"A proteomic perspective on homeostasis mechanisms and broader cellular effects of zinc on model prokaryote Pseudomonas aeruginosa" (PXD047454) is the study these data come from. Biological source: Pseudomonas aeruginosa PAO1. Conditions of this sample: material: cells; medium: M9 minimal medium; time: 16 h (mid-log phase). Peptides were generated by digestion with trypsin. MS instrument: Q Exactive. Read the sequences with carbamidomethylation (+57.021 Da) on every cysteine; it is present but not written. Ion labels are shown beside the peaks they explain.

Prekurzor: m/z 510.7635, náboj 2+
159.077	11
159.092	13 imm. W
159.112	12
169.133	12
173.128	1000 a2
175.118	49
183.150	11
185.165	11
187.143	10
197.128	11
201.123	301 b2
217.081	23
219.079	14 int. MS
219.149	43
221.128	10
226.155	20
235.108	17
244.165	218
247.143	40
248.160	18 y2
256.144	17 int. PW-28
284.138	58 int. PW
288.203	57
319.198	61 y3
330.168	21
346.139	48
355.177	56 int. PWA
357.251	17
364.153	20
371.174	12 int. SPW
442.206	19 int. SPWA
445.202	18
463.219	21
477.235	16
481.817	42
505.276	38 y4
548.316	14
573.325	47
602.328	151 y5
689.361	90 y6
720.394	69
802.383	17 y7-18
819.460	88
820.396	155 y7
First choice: SIMSPWATK
Confidence: 99%
Calculated monoisotopic mass: 1019.5110 Da; Precursor error: +1.4 ppm; Cleavages seen: 6 of 8; Protein match: PrkA AAA domain-containing protein (PA0588, Q9I5U9); Species: Pseudomonas aeruginosa; Observed mass: 1019.512 Da; Residues the ladder does not order: S1-I2, T8-K9
Likely co-fragmented peptide: TVVFSELPK, 2+, precursor 510.29. Ions: 244.165 is y2 | 357.251 is y3 | 573.325 is y5 | 720.394 is y6 | 819.460 is y7